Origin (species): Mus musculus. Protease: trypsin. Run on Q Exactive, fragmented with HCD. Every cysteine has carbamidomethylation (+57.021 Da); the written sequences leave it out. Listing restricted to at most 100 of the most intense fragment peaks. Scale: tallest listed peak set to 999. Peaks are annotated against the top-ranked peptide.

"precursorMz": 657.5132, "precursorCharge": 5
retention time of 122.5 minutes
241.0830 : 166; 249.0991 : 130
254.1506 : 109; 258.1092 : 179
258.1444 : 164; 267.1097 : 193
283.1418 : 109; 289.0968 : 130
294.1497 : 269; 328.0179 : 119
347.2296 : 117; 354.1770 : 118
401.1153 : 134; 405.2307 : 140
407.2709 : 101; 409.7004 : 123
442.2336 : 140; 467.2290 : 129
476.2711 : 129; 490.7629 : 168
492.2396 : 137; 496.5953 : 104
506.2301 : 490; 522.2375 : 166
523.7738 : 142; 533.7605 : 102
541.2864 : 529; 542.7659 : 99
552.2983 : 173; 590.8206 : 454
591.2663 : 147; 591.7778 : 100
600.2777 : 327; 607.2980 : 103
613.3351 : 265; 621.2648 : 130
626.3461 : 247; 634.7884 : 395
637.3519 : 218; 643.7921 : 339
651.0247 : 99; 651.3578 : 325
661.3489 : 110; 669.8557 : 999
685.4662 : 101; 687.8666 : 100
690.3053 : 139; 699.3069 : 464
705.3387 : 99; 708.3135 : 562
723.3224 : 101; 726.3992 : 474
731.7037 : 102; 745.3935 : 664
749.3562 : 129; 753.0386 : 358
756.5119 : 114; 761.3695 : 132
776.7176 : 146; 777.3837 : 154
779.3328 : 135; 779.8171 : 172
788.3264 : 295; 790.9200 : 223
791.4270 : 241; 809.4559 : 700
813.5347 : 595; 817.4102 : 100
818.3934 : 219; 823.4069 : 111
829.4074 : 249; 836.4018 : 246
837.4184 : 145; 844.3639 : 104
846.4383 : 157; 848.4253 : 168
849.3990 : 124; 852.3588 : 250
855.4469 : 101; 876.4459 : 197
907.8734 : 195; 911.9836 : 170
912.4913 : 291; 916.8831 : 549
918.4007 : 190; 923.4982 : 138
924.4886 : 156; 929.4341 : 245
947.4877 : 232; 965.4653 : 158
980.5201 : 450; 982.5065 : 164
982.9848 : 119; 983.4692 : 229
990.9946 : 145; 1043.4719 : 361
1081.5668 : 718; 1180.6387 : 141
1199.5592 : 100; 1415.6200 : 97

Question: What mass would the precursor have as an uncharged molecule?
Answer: 3282.530 Da, the result of (m/z minus 1.00728) times 5.

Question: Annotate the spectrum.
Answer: 669.8557 is y13^2, 1081.5668 is y10, 809.4559 is y7, 708.3135 is b12^2, 916.8831 is b15^2, 541.2864 is y10^2, 726.3992 is y14^2, 699.3069 is b12-H2O^2, 590.8206 is y11^2, 980.5201 is y9, 634.7884 is b11-H2O^2, 643.7921 is b11^2, 600.2777 is b10^2, 788.3264 is b13^2, 613.3351 is y5, 852.3588 is b14^2, 626.3461 is y12^2, 836.4018 is b7, 791.4270 is y15^2+i, 983.4692 is b8, 790.9200 is y15^2, 818.3934 is b7-H2O, 907.8734 is b15-H2O^2, 267.1097 is b2, 258.1092 is internal-QE, 779.8171 is b13-NH3^2, 490.7629 is y9^2, 258.1444 is internal-SAV, 965.4653 is b8-H2O, 846.4383 is y16-NH3^2, 591.2663 is b10-H2O^2, 1180.6387 is y11, 405.2307 is y7^2, 923.4982 is y8, 492.2396 is b8^2, 779.3328 is b13-H2O^2, 289.0968 is internal-CQ, 249.0991 is b2-H2O, 476.2711 is y4, 467.2290 is internal-HESL, 409.7004 is b7-H2O^2, 347.2296 is y3, 661.3489 is y13-NH3^2, 533.7605 is b9-H2O^2, 723.3224 is b6, 1199.5592 is b10, 542.7659 is b9^2, 1415.6200 is b12

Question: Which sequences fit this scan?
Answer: {"EHGRNELFTDSECQEISAVTGNPVHESLK": "99%"}

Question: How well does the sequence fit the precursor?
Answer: Using the theoretical m/z of 657.5115, one obtains an error of +2.6 ppm.

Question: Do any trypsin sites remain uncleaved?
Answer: Missed cleavages: 1; C-terminal to R4.